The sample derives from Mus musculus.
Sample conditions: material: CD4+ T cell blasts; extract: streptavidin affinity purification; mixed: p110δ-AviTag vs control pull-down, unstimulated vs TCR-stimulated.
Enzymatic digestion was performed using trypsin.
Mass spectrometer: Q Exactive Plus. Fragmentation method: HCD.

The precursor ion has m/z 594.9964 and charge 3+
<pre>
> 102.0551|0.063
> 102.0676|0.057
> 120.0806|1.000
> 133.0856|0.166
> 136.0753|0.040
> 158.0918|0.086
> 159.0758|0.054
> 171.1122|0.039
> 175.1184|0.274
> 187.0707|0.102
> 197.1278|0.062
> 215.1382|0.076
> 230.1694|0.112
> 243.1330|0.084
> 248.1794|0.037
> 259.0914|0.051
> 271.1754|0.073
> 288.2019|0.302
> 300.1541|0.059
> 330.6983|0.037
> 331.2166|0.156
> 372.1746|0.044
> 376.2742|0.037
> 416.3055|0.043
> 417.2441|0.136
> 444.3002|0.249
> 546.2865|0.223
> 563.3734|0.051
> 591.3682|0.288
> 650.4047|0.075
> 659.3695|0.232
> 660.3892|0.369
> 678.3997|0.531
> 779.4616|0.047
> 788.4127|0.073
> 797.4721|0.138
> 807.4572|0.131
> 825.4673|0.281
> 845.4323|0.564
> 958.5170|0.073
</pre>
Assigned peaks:
m/z 175.1184: y1
m/z 288.2019: y2
m/z 417.2441: y3
m/z 546.2865: y4
m/z 659.3695: y5
m/z 788.4127: y6
m/z 845.4323: y7
m/z 958.5170: y8
m/z 331.2166: b1
m/z 444.3002: b2
m/z 591.3682: b3
m/z 678.3997: b4
m/z 825.4673: b5
m/z 158.0918: y1-NH3
m/z 271.1754: y2-NH3
m/z 660.3892: b4-H2O
m/z 807.4572: b5-H2O
m/z 416.3055: a2
m/z 563.3734: a3
m/z 650.4047: a4
m/z 797.4721: a5
m/z 159.0758: internal GE-CO
m/z 171.1122: internal LG
m/z 187.0707: internal GE
m/z 215.1382: internal EI-CO
m/z 243.1330: internal EI
m/z 259.0914: internal EE
m/z 300.1541: internal LGE
m/z 372.1746: internal EIE
m/z 102.0551: E immonium
m/z 120.0806: F immonium
m/z 230.1694: intact tag
ID: (tmt)-TLFSFLGEIEELR - near certain, 99%
Molecular formula: C80[13C]4H132N17[15N]O24 | Calculated monoisotopic mass: 1781.9766 Da | Precursor mass error: -5.2 ppm | Bonds covered: 12 of 12 | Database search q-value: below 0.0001 | Protein: Isoform 2 of Splicing regulatory glutamine/lysine-rich protein 1 (Srek1, Q8BZX4-2) | Organism: Mus musculus | Observed mass: 1781.967 Da